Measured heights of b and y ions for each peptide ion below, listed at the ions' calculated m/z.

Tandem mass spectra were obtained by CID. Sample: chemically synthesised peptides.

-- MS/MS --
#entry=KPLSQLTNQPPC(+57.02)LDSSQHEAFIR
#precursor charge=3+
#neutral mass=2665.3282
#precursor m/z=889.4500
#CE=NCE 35
Mass	Relative	ion
339.239	1	b3
386.709	2	y6²⁺
426.271	2	b4
435.271	2	y3
441.756	2	b8²⁺
494.254	2	y8²⁺
506.309	8	y4
537.770	12	y9²⁺
554.330	3	b5
595.283	2	y10²⁺
602.838	1	b11²⁺
635.351	8	y5
651.826	3	y11²⁺
667.414	6	b6
682.853	2	b12²⁺
731.841	2	y12²⁺
739.395	3	b13²⁺
768.461	4	b7
772.410	12	y6
780.367	9	y13²⁺
796.909	4	b14²⁺
828.894	100	y14²⁺
840.425	1	b15²⁺
882.504	2	b8
900.469	3	y7
949.944	2	y16²⁺
987.501	6	y8
1000.468	8	y17²⁺
1010.563	33	b9
1016.499	5	b18²⁺
1057.010	3	y18²⁺
1074.533	9	y9
1081.021	3	b19²⁺
1107.616	4	b10
1116.539	4	b20²⁺
1164.556	14	y20²⁺
1189.560	10	y10
1190.073	10	b21²⁺
1204.668	1	b11
1221.098	6	y21²⁺
1246.616	8	b22²⁺
1269.624	3	y22²⁺
1302.644	4	y11
1462.674	2	y12
1559.727	5	y13
1592.810	3	b14
1656.780	4	y14

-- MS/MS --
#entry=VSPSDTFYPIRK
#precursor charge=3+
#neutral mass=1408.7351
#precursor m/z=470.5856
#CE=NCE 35
Mass	Relative	ion
187.108	9	b2
612.325	100	y10²⁺
655.841	7	y11²⁺

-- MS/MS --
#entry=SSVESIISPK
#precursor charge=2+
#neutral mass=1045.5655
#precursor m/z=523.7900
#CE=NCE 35
Mass	Relative	ion
175.071	5	b2
244.166	17	y2
274.140	4	b3
331.198	100	y3
403.182	13	b4
436.758	33	y8²⁺
444.282	25	y4
480.274	4	y9²⁺
490.214	4	b5
557.366	9	y5
603.298	14	b6
644.398	30	y6
716.383	43	b7
773.440	45	y7
803.415	12	b8
872.509	25	y8
900.467	2	b9

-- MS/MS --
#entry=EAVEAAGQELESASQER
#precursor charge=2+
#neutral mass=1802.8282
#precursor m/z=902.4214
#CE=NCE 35
Mass	Relative	ion
300.155	4	b3
304.162	9	y2
429.198	4	b4
432.220	13	y3
500.235	8	b5
519.252	64	y4
571.272	18	b6
588.778	3	y10²⁺
590.289	30	y5
617.289	3	y11²⁺
628.294	14	b7
652.807	2	y12²⁺
677.321	100	y6
688.326	5	y13²⁺
752.847	19	y14²⁺
756.352	20	b8
802.382	15	y15²⁺
806.364	59	y7
837.900	6	y16²⁺
885.395	29	b9
919.448	46	y8
998.479	30	b10
1048.491	53	y9
1127.521	56	b11
1176.549	21	y10
1214.554	20	b12
1233.571	96	y11
1285.591	27	b13
1304.608	45	y12
1372.623	9	b14
1375.645	22	y13
1500.681	9	b15
1504.687	6	y14
1629.724	7	b16